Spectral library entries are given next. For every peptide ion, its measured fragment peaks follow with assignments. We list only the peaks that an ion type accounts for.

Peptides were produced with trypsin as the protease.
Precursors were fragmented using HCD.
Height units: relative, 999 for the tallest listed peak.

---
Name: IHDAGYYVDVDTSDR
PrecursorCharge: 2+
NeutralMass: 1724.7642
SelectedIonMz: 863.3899
mz_array: [110.07, 136.08, 175.12, 223.16, 251.15, 253.09, 366.18, 478.23, 692.32, 806.85, 807.35, 1069.49, 1289.57, 1360.60, 1475.64]
intensity_array: [999, 746, 936, 239, 843, 345, 442, 425, 337, 317, 540, 363, 352, 409, 717]
label: ["imm H", "imm Y", "y1", "a2", "b2", "int HD", "b3", "y4", "y6", "y14^2", "y7", "y9", "y11", "y12", "y13"]
Assignment confidence: 0.99

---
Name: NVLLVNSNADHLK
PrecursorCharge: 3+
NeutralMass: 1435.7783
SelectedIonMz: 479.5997
mz_array: [110.07, 129.10, 130.09, 147.11, 186.12, 214.12, 397.26, 784.40, 898.44, 997.51]
intensity_array: [328, 492, 152, 328, 999, 306, 133, 153, 290, 174]
label: ["imm H", "y1-H2O", "y1-NH3", "y1", "a2", "b2", "y3", "y7", "y8", "y9"]
Assignment confidence: 0.99

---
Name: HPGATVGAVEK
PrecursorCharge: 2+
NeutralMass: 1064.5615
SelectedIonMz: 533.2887
mz_array: [110.07, 129.10, 130.09, 147.11, 155.08, 226.12, 235.12, 258.15, 274.13, 276.16, 375.23, 464.76, 503.28, 524.29, 673.34, 691.35, 772.41, 774.44, 831.46, 901.46, 928.51]
intensity_array: [999, 453, 296, 491, 70, 69, 519, 233, 93, 157, 66, 136, 94, 247, 171, 115, 111, 82, 227, 82, 254]
label: ["imm H", "y1-H2O", "y1-NH3", "y1", "int PG", "int PGA", "b2", "y2-H2O", "b3-H2O", "y2", "y3", "y10^2", "y5", "p-H2O^2", "b8-H2O", "b8", "b9-H2O", "y8", "y9", "b10-H2O", "y10"]
Assignment confidence: 0.99